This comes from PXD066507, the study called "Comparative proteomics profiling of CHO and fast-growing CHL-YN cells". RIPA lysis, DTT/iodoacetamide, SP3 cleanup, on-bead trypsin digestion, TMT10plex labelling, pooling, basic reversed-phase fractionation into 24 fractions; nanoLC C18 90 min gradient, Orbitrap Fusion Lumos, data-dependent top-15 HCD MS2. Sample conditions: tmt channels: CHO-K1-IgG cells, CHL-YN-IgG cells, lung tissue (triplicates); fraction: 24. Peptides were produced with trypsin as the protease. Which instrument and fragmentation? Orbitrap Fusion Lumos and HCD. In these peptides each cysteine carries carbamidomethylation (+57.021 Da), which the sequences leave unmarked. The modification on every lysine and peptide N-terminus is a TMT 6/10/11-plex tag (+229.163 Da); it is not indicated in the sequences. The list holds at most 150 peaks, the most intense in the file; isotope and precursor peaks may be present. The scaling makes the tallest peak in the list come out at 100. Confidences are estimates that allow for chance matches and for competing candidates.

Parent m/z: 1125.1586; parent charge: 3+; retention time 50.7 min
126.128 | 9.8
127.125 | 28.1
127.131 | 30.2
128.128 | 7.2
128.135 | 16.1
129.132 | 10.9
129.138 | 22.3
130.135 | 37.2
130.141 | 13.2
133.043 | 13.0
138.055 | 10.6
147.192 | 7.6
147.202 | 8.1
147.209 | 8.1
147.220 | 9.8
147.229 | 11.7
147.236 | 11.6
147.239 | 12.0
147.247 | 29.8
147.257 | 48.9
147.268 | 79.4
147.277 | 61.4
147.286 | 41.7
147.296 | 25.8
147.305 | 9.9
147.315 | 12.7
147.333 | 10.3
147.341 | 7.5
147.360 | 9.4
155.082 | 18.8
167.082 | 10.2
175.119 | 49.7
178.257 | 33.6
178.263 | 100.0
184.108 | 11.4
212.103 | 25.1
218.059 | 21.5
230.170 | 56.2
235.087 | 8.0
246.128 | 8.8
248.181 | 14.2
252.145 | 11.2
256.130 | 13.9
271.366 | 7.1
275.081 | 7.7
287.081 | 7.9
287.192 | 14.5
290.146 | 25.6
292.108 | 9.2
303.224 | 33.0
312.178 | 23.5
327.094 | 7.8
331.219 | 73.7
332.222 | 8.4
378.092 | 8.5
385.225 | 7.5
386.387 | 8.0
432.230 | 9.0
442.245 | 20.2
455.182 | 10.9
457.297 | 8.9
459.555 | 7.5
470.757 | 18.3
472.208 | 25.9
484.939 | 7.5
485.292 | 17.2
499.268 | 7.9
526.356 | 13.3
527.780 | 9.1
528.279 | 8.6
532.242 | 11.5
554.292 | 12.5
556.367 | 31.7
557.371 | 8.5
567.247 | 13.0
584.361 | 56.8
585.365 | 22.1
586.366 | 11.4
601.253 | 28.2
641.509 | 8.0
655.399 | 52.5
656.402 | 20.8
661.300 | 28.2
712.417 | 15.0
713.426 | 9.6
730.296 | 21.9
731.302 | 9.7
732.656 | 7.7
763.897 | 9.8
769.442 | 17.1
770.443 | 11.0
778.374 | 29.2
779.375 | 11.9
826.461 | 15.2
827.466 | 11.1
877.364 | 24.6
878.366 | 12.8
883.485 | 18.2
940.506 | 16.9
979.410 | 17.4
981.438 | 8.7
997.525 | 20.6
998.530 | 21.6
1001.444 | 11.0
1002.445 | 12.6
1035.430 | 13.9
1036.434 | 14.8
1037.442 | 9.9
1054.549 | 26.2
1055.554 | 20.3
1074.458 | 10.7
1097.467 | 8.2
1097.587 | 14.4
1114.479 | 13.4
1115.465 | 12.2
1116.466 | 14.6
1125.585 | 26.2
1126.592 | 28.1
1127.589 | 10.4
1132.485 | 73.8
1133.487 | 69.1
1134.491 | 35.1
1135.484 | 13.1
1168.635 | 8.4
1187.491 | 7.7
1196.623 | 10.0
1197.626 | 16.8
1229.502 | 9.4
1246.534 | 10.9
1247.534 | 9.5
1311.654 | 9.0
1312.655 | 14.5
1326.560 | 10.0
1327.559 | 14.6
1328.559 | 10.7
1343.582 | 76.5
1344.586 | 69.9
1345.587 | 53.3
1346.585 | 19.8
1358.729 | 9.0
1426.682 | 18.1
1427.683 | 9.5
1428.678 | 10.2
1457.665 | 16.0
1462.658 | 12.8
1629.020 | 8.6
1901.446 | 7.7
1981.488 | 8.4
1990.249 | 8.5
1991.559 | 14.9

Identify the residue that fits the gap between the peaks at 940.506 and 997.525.
Measured gap 57.019 versus residue mass 57.021: a match to glycine (G).

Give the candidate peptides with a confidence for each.
TPGVAGGGGGGGAADDGGCGCLPNPGTFEECHR (0.99)

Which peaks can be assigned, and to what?
175.12 [y1], 312.18 [y2], 472.21 [y3], 601.25 [y4], 730.30 [y5], 877.36 [y6], 1035.43 [y8], 1132.49 [y9], 1246.53 [y10], 1343.58 [y11], 331.22 [b1], 485.29 [b3], 584.36 [b4], 655.40 [b5], 712.42 [b6], 769.44 [b7], 826.46 [b8], 883.49 [b9], 940.51 [b10], 997.53 [b11], 1054.55 [b12], 1196.62 [b14], 1311.65 [b15], 1426.68 [b16], 455.18 [y3-NH3], 1114.48 [y9-H2O], 1115.47 [y9-NH3], 1229.50 [y10-NH3], 1326.56 [y11-NH3], 303.22 [a1], 457.30 [a3], 556.37 [a4], 1168.64 [a14], 256.13 [internal PGT], 275.08 [internal GGC], 378.09 [internal CGC], 532.24 [internal PGTFE], 133.04 [imm(C(cam))], 230.17 [intact tag], 126.13 [tag reporter], 127.13 [tag reporter], 127.13 [tag reporter], 128.13 [tag reporter], 128.14 [tag reporter], 129.13 [tag reporter], 129.14 [tag reporter], 130.14 [tag reporter], 130.14 [tag reporter], 332.22 [b1 13C], 557.37 [a4 13C], 585.37 [b4 13C], 586.37 [b4 13C2], 656.40 [b5 13C], 713.43 [b6 13C], 731.30 [y5 13C], 770.44 [b7 13C], 827.47 [b8 13C], 878.37 [y6 13C], 998.53 [b11 13C], 1036.43 [y8 13C], 1037.44 [y8 13C2], 1055.55 [b12 13C], 1116.47 [y9-NH3 13C], 1133.49 [y9 13C], 1134.49 [y9 13C2], 1247.53 [y10 13C], 1327.56 [y11-NH3 13C], 1328.56 [y11-NH3 13C2], 1344.59 [y11 13C], 1345.59 [y11 13C2], 1346.59 [y11 13C3], 1427.68 [b16 13C], 1428.68 [b16 13C2]

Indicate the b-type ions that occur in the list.
b1, b3, b4, b5, b6, b7, b8, b9, b10, b11, b12, b14, b15 and b16.

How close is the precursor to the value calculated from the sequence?
Using the theoretical m/z of 1125.1576, one obtains an error of +0.9 ppm.

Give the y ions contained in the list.
y1, y2, y3, y4, y5, y6, y8, y9, y10 and y11.